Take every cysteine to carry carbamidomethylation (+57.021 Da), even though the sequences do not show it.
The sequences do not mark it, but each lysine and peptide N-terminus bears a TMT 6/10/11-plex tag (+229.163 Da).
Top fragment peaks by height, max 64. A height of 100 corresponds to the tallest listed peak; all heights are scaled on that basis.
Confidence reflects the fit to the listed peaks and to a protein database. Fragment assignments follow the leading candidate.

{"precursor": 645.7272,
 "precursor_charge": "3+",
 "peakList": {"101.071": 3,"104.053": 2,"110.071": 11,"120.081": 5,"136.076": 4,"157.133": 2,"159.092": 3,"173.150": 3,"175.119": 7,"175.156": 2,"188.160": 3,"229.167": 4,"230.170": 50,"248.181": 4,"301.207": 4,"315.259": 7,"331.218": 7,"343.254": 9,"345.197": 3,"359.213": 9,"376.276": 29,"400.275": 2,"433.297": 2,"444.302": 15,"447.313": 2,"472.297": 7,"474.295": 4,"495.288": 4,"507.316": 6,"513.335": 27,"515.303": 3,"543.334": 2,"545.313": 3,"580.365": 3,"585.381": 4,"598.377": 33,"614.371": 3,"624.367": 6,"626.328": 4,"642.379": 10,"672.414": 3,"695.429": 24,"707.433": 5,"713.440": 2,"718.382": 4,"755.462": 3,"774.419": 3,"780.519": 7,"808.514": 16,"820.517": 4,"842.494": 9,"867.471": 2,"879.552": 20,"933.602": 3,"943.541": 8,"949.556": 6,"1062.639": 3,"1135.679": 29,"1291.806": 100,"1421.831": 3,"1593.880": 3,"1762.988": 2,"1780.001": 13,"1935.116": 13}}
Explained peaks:
376.28  y1
513.34  y2
642.38  y3
755.46  y4
842.49  y5
943.54  y6
331.22  b1
444.30  b2
598.38  b4
695.43  b5
808.51  b6
879.55  b7
624.37  y3-H2O
580.37  b4-H2O
780.52  a6
110.07  imm H
230.17  cleaved tag
Peptide candidates:
1. TLPGPLALTSLEHK | high, 99%
Mods: only the fixed ones
Molecular formula: C83[13C]8H153N19[15N]2O24
Theoretical neutral mass: 1934.1606 Da
Precursor mass error: -0.5 ppm
Organism: Homo sapiens
Observed mass: 1934.160 Da

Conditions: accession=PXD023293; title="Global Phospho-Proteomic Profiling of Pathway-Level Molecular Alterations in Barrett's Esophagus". Sample organism: Homo sapiens. Sample details: material: esophageal biopsy; multiplexed: Barrett's esophagus, paired adjacent normal and non-Barrett's control biopsies. The peptides result from digestion with trypsin. The instrument was Q Exactive HF-X. Fragments with a clear isotope pattern were recalculated as singly charged ions.